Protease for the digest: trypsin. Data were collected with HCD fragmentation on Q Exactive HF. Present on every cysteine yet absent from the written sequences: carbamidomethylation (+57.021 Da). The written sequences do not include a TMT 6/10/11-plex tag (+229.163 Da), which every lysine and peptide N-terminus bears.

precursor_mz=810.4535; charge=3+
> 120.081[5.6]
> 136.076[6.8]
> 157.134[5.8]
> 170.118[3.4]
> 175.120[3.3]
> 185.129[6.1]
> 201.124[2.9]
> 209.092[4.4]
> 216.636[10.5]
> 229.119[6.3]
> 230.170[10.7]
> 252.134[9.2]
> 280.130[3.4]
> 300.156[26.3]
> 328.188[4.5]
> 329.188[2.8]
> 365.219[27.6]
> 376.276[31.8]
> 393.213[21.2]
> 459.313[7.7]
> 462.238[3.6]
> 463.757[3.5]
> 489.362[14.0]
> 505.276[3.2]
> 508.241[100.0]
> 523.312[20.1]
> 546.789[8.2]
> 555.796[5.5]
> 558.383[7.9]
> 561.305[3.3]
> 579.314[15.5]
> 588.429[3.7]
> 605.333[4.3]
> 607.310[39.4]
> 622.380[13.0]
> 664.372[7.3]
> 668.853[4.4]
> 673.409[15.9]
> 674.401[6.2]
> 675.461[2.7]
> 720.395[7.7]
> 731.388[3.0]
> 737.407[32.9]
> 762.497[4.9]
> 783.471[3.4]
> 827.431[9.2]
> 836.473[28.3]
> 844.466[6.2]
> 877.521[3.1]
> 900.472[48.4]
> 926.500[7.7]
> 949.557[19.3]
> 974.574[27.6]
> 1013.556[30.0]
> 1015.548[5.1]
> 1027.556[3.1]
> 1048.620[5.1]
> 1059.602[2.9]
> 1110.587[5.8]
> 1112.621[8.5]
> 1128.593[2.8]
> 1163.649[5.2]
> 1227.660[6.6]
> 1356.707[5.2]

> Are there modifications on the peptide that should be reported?
No, nothing to report.

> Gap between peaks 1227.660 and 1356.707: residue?
The residue mass of glutamate (E) is 129.043, which matches the gap of 129.047.

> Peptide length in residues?
17 residues in total.

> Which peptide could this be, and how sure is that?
{"TWFYVTTVEVPDSSVLK": "firm, 99%"}

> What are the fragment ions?
376.276 y1; 974.574 y7; 489.362 y2; 230.170 intact tag; 827.431 b4; 926.500 b5; 664.372 b3; 136.076 imm. Y; 1227.660 b8; 1110.587 b7-H2O; 120.081 imm. F; 1356.707 b9; 762.497 y5; 588.429 y3; 1027.556 b6; 877.521 y6; 1128.593 b7; 675.461 y4

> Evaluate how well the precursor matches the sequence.
Theory gives m/z 810.4505; the error is then +3.7 ppm.

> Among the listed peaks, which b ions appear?
b3, b4, b5, b6, b7, b8 and b9.

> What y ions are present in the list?
y1, y2, y3, y4, y5, y6 and y7.